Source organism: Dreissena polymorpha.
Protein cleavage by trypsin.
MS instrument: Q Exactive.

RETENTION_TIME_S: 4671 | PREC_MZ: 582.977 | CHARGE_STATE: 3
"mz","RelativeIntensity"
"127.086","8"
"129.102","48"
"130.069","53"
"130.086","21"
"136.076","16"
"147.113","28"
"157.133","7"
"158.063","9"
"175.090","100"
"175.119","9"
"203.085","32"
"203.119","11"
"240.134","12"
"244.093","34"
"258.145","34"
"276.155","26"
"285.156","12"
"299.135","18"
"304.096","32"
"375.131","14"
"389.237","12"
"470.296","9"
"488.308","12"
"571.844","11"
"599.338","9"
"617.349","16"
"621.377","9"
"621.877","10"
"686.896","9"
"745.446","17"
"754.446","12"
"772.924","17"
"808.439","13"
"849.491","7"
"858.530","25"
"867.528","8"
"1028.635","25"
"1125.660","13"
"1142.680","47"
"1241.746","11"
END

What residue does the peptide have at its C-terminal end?
The residue is lysine (K).

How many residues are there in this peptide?
16 residues long.

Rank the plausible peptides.
MAGDMVNGLLKEVIEK (prob. 0.99)

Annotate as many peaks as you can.
129.102: y1-18
130.069: y2-17^2
130.086: y1-17
147.113: y1
175.090: a2
203.085: b2
244.093: internal AGD
258.145: y2-18
276.155: y2
285.156: internal NGL
304.096: internal GDM
375.131: b4
389.237: y3
470.296: y4-18
488.308: y4
571.844: y10^2
599.338: y5-18
617.349: y5
621.377: y11^2
621.877: y11^2 iso1
686.896: y12^2
745.446: y6
772.924: y14^2
808.439: y15^2
858.530: y7
1028.635: y9
1125.660: y10-17
1142.680: y10
1241.746: y11

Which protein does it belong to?
Peptidase M24 domain-containing protein (DPMN_031729, A0A9D4M2N9), residues 22 to 37.

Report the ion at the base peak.
The ion a2 accounts for m/z 175.090: the first 2 residues (MA), charge 1+, minus CO.

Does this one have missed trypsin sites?
Yes: after K11 (1 in all).